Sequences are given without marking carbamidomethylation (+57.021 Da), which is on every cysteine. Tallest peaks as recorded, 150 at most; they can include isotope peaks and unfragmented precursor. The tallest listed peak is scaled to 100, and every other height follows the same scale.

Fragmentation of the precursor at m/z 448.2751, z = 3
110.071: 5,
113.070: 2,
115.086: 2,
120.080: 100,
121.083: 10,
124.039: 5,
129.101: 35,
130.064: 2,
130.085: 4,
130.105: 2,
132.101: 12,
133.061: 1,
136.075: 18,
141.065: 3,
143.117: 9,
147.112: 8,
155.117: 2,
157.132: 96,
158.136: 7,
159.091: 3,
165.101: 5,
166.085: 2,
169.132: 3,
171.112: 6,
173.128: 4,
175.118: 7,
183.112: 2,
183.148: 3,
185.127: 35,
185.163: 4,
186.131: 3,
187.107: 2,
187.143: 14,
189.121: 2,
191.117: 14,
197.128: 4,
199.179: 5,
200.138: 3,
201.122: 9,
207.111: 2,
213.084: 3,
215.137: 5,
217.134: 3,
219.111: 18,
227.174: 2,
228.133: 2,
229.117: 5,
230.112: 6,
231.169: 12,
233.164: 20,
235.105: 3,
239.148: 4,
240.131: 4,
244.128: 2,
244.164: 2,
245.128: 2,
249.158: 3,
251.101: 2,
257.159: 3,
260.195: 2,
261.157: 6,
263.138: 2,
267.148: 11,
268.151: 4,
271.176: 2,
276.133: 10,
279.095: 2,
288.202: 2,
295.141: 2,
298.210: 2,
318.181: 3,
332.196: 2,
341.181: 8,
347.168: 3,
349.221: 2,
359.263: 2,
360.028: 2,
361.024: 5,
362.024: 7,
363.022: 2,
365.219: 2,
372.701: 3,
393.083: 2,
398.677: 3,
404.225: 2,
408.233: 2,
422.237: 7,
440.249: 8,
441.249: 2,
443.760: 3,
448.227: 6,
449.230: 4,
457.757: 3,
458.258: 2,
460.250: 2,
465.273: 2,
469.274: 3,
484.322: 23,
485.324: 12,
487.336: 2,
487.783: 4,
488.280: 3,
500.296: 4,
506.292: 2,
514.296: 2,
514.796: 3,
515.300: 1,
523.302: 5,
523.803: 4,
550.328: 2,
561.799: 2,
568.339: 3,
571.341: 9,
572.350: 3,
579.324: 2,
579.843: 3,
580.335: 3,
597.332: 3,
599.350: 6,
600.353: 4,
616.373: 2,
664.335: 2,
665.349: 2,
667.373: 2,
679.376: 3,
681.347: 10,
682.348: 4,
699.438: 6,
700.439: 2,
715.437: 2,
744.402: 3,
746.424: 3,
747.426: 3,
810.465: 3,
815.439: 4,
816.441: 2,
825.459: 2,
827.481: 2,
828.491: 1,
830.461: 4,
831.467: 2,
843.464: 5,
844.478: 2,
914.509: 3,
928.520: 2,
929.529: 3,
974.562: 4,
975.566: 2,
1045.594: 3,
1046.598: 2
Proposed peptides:
  AILAFQKPDKVL - confident, 99%
Modified residues: none | Theoretical neutral mass: 1341.8020 Da | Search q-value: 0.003 | Termini: one end was not made by the enzyme | Residues the ladder does not order: A1-I2, F5-Q6, P8-D9
Interpreted peaks: 120.08 = immonium F; 121.08 = immonium F iso1; 132.10 = y1; 157.13 = a2; 158.14 = a2 iso1; 185.13 = b2; 186.13 = b2 iso1; 231.17 = y2; 298.21 = b3; 332.20 = int. LAF; 341.18 = int. KPD; 347.17 = int. AFQ; 359.26 = y3; 404.23 = int. FQK; 440.25 = int. PDKV; 441.25 = int. PDKV iso1; 460.25 = int. LAFQ; 469.27 = int. KPDK; 487.78 = y8 2+; 514.30 = y9-H2O 2+; 514.80 = y9-H2O 2+ iso1; 515.30 = y9-H2O 2+ iso2; 523.30 = y9 2+; 523.80 = y9 2+ iso1; 571.34 = y5; 572.35 = y5 iso1; 579.84 = y10 2+; 699.44 = y6; 700.44 = y6 iso1; 810.47 = y7-NH3; 974.56 = y8; 975.57 = y8 iso1; 1045.59 = y9; 1046.60 = y9 iso1

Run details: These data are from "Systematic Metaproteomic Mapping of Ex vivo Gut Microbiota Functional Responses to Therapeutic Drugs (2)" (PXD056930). Recorded for this sample: organism: human gut metagenome; material: feces (ex vivo cultured gut microbiota). The protease used was trypsin. The mass spectrometer used was Orbitrap Exploris 480, with HCD as the fragmentation method.